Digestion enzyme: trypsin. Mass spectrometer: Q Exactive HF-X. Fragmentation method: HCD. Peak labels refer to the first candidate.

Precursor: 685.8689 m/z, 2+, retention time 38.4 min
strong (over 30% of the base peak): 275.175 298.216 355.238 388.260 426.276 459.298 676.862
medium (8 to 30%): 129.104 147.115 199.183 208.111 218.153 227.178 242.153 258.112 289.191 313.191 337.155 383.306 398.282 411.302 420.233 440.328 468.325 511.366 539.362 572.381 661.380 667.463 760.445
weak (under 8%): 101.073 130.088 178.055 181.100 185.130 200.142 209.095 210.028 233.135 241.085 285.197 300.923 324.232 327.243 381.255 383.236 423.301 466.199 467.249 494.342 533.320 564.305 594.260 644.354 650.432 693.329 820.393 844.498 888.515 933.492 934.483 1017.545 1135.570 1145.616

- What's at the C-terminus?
  The residue is lysine (K).

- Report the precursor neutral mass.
  Multiplying (m/z − 1.00728) by 2 gives a neutral mass of 1369.723 Da.

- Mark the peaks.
  676.862,prec-H2O^2
218.153,y2
147.115,y1
337.155,b3-NH3
129.104,y1-H2O
289.191,y3
760.445,y7
420.233,y4
661.380,y6
208.111,b2-H2O
533.320,y5
888.515,y8
130.088,y1-NH3
1017.545,y9
101.073,a1
693.329,b6-NH3
200.142,y2-H2O
933.492,b8-H2O
594.260,b5-NH3
209.095,b2-NH3
466.199,b4-NH3
1145.616,y10
934.483,b8-NH3
564.305,y10-H2O^2
644.354,y6-NH3
1135.570,b10-H2O

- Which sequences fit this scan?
  QPQEQVQLMAAK - 0.99

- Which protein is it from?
  Exodeoxyribonuclease 7 large subunit (xseA, A0AB35FZW7, Leuconostoc gelidum), residues 359 to 370.

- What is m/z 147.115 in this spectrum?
  At m/z 147.115: y1, corresponding to the last residue (K), charge 1+.